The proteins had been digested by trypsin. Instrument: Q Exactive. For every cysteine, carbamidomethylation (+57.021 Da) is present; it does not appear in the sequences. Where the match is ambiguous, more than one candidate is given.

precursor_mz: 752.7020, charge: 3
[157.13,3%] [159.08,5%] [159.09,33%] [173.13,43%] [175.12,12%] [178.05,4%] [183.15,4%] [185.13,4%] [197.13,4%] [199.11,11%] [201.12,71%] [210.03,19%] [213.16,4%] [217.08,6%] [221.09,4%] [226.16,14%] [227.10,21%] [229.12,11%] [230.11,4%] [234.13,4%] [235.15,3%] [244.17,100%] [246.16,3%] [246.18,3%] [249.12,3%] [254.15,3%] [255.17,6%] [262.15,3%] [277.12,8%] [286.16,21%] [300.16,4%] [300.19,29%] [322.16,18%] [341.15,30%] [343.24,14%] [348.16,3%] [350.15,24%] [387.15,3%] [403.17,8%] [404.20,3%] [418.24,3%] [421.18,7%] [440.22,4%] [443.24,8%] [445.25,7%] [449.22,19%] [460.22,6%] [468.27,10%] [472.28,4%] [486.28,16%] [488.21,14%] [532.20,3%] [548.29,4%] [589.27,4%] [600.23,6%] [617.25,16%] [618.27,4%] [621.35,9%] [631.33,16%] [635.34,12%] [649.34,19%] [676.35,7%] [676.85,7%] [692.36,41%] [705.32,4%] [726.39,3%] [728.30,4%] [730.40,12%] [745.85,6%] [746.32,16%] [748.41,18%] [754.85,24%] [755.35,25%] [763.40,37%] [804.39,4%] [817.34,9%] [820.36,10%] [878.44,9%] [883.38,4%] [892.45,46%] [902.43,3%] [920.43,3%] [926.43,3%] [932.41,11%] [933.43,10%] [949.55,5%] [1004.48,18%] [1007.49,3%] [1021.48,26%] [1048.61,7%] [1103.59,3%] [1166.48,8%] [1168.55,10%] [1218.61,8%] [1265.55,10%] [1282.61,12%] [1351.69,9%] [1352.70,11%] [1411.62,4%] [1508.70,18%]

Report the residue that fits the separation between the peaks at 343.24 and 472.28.
The gap amounts to 129.04; the matching residue is glutamate (E) at residue mass 129.04.

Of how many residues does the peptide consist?
A total of 19 residues.

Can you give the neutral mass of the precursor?
Take the m/z, subtract 1.00728, multiply what remains by 3, and you get 2255.084 Da.

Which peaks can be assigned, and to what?
- Imm-W, 159.09
- a2, 173.13
- internal VP, 197.13
- internal PE-CO, 199.11
- b2, 201.12
- internal LV, 213.16
- internal GY, 221.09
- y2-H2O, 226.16
- internal PE, 227.10
- internal EV, 229.12
- y2, 244.17
- internal FE-CO, 249.12
- internal FE, 277.12
- internal VW, 286.16
- b3, 300.19
- internal WY-CO, 322.16
- internal PEN, 341.15
- y3, 343.24
- internal WY, 350.15
- internal EEAG, 387.15
- internal EAGY, 421.18
- internal VWY, 449.22
- b4-H2O, 468.27
- y4, 472.28
- b4, 486.28
- internal PENF, 488.21
- internal VWYV, 548.29
- a5, 621.35
- b5-H2O, 631.33
- y5, 635.34
- b5, 649.34
- y6, 692.36
- b6-H2O, 730.40
- y13-H2O^2, 745.85
- b6, 748.41
- y13^2, 754.85
- y13^2 isotope, 755.35
- y7, 763.40
- y14^2, 804.39
- y8, 892.45
- y9, 1021.48
- y10, 1168.55
- y11, 1282.61
- y12, 1411.62
- y13, 1508.70

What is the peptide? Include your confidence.
SLVWYVPENFEEAGYEVPK (0.99)